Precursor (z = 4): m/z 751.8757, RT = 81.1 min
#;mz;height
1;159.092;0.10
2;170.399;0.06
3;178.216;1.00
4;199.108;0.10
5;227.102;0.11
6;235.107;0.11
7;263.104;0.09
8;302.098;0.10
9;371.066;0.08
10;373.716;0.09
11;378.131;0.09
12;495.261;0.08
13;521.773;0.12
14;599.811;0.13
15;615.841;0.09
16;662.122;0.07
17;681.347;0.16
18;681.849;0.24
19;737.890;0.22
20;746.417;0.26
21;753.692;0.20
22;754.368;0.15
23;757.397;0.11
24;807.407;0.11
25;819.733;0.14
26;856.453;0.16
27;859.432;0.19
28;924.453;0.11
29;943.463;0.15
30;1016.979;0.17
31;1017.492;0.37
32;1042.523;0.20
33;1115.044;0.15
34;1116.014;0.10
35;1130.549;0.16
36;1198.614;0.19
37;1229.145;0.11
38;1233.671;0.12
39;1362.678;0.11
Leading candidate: VK[GG]IYQPEGEEGWLYGVVSHQDSITR
Est. probability: 90%
Alternatives: none
Formula: C134H202N36O43; Theoretical neutral mass: 3003.4726 Da; Precursor error: +0.3 ppm; Bonds covered: 8 of 24; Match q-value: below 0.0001; Precursor neutral mass: 3003.474 Da; Order taken from the database: V1-Q5, P6-E7, G8-E10, G11-W12, G15-V16, S18-R25
Ion assignments:
159.092  imm W
373.716  b5^2
521.773  y9^2
599.811  y11^2
681.347  y12^2
681.849  y12^2 isotope
737.890  y13^2
746.417  b5
753.692  y20^3
859.432  y15^2
943.463  y8
1016.979  y18^2
1042.523  y9
1198.614  y11

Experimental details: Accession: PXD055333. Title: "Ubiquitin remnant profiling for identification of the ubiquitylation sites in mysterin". Material from Homo sapiens was analysed. Conditions of this sample: strain: HEK293T; material: cells; extract: K-ε-GG ubiquitin remnant peptide enrichment. The peptides result from digestion with trypsin. The measurements used Orbitrap Fusion Lumos as the mass spectrometer and HCD for fragmentation.